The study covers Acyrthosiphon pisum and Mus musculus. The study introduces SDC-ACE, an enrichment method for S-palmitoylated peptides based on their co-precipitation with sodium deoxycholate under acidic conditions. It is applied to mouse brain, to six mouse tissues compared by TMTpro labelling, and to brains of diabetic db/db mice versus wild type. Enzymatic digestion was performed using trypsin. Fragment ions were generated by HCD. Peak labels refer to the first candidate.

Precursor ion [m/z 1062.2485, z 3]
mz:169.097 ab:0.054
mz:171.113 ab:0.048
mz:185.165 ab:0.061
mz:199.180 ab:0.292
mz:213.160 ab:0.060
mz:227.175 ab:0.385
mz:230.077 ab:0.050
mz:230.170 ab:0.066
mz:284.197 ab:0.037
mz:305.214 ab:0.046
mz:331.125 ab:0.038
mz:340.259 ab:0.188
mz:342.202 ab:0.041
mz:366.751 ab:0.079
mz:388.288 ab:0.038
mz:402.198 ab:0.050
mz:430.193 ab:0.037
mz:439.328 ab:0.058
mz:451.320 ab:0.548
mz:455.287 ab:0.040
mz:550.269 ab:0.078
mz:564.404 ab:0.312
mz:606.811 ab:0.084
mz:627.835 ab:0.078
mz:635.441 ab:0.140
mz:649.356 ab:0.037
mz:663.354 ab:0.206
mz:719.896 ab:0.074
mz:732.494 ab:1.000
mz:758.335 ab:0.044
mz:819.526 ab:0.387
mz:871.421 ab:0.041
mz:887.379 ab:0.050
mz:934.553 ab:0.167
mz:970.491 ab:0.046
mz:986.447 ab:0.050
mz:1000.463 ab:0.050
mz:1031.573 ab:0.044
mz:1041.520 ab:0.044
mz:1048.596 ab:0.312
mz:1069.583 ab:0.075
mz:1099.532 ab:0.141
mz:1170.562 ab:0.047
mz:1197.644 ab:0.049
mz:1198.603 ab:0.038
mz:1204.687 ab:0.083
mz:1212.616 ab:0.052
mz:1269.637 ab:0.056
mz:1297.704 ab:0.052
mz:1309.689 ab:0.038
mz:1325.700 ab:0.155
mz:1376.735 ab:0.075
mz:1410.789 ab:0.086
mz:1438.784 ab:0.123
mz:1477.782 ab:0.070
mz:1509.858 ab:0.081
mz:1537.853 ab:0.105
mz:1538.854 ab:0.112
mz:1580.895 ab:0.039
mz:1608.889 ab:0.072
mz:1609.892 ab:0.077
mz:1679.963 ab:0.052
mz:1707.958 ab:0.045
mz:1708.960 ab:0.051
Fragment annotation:
451.32,y1
564.40,y2
635.44,y3
732.49,y4
366.75,y4++
819.53,y5
934.55,y6
1048.60,y7
1204.69,y9
1376.74,y11
1477.78,y12
227.18,b2
340.26,b3
439.33,b4
1069.58,b9
1197.64,b10
627.84,b11++
1325.70,b12
663.35,b12++
1438.78,b13
719.90,b13++
1537.85,b14
1608.89,b15
1707.96,b16
1031.57,y7-NH3
199.18,a2
1297.70,a12
1410.79,a13
1509.86,a14
1580.90,a15
1679.96,a16
169.10,internal PA
171.11,internal VA
185.17,internal IV-CO
213.16,internal IV
230.08,internal ND
284.20,internal AIV
331.13,internal TGDG
342.20,internal IVE
455.29,internal IIVE
305.21,cleaved tag
1538.85,b14 13C
1609.89,b15 13C
1708.96,b16 13C
Leading candidate: LIIVEGC[+57.0215]QRQGAIVAVTGDGVNDSPALK[+304.2071] (prob. 0.99)
Modified residues: carbamidomethylation on C7 and a TMTpro tag on K28; Elemental formula: C131[13C]7H235N37[15N]2O44S; Error: -0.3 ppm; Matched intensity: 85%; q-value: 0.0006; Residues whose order the peaks leave open: E5-R9, G18-D19, G20-V21